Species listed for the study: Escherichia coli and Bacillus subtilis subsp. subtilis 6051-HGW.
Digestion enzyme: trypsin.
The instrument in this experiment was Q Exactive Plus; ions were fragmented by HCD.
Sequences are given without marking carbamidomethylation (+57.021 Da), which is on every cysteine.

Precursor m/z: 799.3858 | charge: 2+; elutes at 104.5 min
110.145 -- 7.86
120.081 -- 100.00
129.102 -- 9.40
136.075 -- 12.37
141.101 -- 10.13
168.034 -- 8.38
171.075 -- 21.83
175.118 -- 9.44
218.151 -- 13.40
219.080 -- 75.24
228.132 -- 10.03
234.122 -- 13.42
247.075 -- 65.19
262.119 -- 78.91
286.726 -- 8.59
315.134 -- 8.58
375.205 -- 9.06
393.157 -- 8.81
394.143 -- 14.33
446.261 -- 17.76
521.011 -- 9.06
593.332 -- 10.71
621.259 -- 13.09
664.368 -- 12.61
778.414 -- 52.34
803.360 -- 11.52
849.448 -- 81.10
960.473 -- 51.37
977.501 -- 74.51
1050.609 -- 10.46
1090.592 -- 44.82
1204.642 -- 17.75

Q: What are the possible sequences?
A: DMFNLQANAFDIAK (confidence 0.99)

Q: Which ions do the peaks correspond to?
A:
Imm-F	120.081
y8	849.448
int(FN)	262.119
a2	219.080
y9	977.501
b2	247.075
y7	778.414
y9-NH3	960.473
y10	1090.592
y4	446.261
y11	1204.642
b3	394.143
int(FN-CO)	234.122
y2	218.151
y6	664.368
y5	593.332
y1-H2O	129.102
int(FNL)	375.205
int(MFN)	393.157

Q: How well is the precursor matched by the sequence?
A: That is an error of -2.2 ppm, since the calculated m/z is 799.3876.

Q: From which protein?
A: Uncharacterized protein YdjI (ydjI, O34789, Bacillus subtilis), residues 176 to 189.